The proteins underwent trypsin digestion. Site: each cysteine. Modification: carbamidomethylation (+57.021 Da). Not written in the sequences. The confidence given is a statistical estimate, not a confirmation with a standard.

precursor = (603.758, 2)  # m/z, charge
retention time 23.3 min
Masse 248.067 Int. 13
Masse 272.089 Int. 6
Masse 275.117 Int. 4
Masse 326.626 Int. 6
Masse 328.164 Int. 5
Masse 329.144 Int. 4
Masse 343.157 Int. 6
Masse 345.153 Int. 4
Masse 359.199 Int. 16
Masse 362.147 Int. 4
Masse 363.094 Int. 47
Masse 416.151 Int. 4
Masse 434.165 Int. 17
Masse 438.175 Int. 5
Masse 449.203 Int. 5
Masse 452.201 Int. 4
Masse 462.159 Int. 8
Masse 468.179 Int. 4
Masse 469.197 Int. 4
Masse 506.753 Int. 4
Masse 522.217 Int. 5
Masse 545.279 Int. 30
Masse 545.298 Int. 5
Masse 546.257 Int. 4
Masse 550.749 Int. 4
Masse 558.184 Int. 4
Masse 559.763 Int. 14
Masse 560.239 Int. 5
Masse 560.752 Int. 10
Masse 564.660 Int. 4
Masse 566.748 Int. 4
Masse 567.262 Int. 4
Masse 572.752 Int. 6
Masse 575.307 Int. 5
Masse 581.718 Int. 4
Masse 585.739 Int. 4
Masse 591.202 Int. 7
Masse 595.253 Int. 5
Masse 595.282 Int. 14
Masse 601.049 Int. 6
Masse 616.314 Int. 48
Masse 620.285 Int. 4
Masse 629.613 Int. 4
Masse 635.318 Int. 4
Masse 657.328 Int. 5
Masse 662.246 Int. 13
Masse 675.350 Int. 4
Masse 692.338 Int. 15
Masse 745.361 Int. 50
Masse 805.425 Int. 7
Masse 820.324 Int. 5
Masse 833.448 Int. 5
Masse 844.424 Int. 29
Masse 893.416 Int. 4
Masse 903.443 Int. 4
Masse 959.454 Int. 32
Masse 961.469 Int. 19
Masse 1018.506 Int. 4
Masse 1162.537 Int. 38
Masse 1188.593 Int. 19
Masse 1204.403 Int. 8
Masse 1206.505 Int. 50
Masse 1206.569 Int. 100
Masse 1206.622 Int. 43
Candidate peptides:
1. SCDVEAWSPR | 0.99
Elemental formula: C50H75N15O18S
Bond coverage: 7 of 9
Order taken from the database: S8-R10
Fragment ions:
Masse 248.067 Int. 13 "b2"
Masse 272.089 Int. 6 "unassigned"
Masse 275.117 Int. 4 "unassigned"
Masse 326.626 Int. 6 "unassigned"
Masse 328.164 Int. 5 "unassigned"
Masse 329.144 Int. 4 "unassigned"
Masse 343.157 Int. 6 "unassigned"
Masse 345.153 Int. 4 "int. AWS"
Masse 359.199 Int. 16 "y3"
Masse 362.147 Int. 4 "unassigned"
Masse 363.094 Int. 47 "b3"
Masse 416.151 Int. 4 "unassigned"
Masse 434.165 Int. 17 "a4"
Masse 438.175 Int. 5 "unassigned"
Masse 449.203 Int. 5 "unassigned"
Masse 452.201 Int. 4 "unassigned"
Masse 462.159 Int. 8 "b4"
Masse 468.179 Int. 4 "unassigned"
Masse 469.197 Int. 4 "unassigned"
Masse 506.753 Int. 4 "unassigned"
Masse 522.217 Int. 5 "unassigned"
Masse 545.279 Int. 30 "y4"
Masse 545.298 Int. 5 "unassigned"
Masse 546.257 Int. 4 "unassigned"
Masse 550.749 Int. 4 "unassigned"
Masse 558.184 Int. 4 "unassigned"
Masse 559.763 Int. 14 "unassigned"
Masse 560.239 Int. 5 "y9++"
Masse 560.752 Int. 10 "unassigned"
Masse 564.660 Int. 4 "unassigned"
Masse 566.748 Int. 4 "unassigned"
Masse 567.262 Int. 4 "unassigned"
Masse 572.752 Int. 6 "unassigned"
Masse 575.307 Int. 5 "unassigned"
Masse 581.718 Int. 4 "unassigned"
Masse 585.739 Int. 4 "unassigned"
Masse 591.202 Int. 7 "b5"
Masse 595.253 Int. 5 "precursor-NH3++"
Masse 595.282 Int. 14 "unassigned"
Masse 601.049 Int. 6 "unassigned"
Masse 616.314 Int. 48 "y5"
Masse 620.285 Int. 4 "unassigned"
Masse 629.613 Int. 4 "unassigned"
Masse 635.318 Int. 4 "unassigned"
Masse 657.328 Int. 5 "unassigned"
Masse 662.246 Int. 13 "b6"
Masse 675.350 Int. 4 "unassigned"
Masse 692.338 Int. 15 "unassigned"
Masse 745.361 Int. 50 "y6"
Masse 805.425 Int. 7 "unassigned"
Masse 820.324 Int. 5 "unassigned"
Masse 833.448 Int. 5 "unassigned"
Masse 844.424 Int. 29 "y7"
Masse 893.416 Int. 4 "unassigned"
Masse 903.443 Int. 4 "unassigned"
Masse 959.454 Int. 32 "y8"
Masse 961.469 Int. 19 "unassigned"
Masse 1018.506 Int. 4 "unassigned"
Masse 1162.537 Int. 38 "unassigned"
Masse 1188.593 Int. 19 "unassigned"
Masse 1204.403 Int. 8 "unassigned"
Masse 1206.505 Int. 50 "precursor"
Masse 1206.569 Int. 100 "unassigned"
Masse 1206.622 Int. 43 "unassigned"